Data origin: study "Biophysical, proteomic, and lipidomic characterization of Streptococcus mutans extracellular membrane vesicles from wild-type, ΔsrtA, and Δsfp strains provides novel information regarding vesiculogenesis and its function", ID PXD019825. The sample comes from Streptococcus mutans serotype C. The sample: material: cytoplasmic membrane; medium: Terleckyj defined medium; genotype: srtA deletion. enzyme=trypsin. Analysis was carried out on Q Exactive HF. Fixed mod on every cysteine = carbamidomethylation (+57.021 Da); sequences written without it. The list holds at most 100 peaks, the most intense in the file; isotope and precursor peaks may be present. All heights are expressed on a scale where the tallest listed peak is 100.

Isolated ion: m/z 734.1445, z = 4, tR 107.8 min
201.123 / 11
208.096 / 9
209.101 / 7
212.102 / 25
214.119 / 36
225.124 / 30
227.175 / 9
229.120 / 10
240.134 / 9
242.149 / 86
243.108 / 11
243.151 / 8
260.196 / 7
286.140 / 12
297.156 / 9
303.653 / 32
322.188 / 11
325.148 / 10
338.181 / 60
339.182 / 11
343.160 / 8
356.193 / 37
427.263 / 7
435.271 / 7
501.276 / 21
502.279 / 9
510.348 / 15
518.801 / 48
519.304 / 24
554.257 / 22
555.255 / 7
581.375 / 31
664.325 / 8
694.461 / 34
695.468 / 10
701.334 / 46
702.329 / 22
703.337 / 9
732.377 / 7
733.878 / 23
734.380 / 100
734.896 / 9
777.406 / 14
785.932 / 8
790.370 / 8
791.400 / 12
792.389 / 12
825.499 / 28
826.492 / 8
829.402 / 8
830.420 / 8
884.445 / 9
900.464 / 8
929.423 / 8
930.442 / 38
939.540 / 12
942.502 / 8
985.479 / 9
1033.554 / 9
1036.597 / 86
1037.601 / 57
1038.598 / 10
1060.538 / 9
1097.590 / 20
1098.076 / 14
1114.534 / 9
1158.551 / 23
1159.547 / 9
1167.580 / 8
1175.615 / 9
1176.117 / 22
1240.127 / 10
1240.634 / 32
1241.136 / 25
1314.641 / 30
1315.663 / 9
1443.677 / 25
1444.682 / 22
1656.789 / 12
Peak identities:
| m/z | ion |
|---|---|
| 260.20 | y2 |
| 581.38 | y5 |
| 694.46 | y6 |
| 825.50 | y7 |
| 939.54 | y8 |
| 1036.60 | y9 |
| 518.80 | y9^2+ |
| 242.15 | b2 |
| 356.19 | b3 |
| 732.38 | y13-NH3^2+ |
| 225.12 | b2-NH3 |
| 338.18 | b3-H2O |
| 1167.58 | b21-H2O^2+ |
| 201.12 | internal VT |
| 209.10 | internal AH |
| 212.10 | internal PN |
| 214.12 | internal NV |
| 227.18 | internal LL |
| 229.12 | internal VE |
| 243.11 | internal QN |
| 286.14 | internal VEG |
| 322.19 | internal LAH |
| 325.15 | internal NVE-H2O |
| 343.16 | internal NVE |
| 435.27 | internal LAHL |
| 664.33 | internal PNMLAH |
| 243.15 | b2 iso1 |
| 339.18 | b3-H2O iso1 |
| 519.30 | y9^2+ iso1 |
| 695.47 | y6 iso1 |
| 1037.60 | y9 iso1 |
| 1038.60 | y9 iso2 |
Likeliest peptide: IQNVEGVEVTRINDLTDPNMLAHLLK selected as M+1
Assignment confidence: 0.60
Other possibilities: IQNVEGVEVTRIN[Deamidated]DLTDPNMLAHLLK, probability 0.25
From protein: Glyceraldehyde-3-phosphate dehydrogenase (gapC, Q8DVV3) | Protein positions: 21-46 | Organism: Streptococcus mutans | Precursor neutral mass: 2932.549 Da (M+1 peak)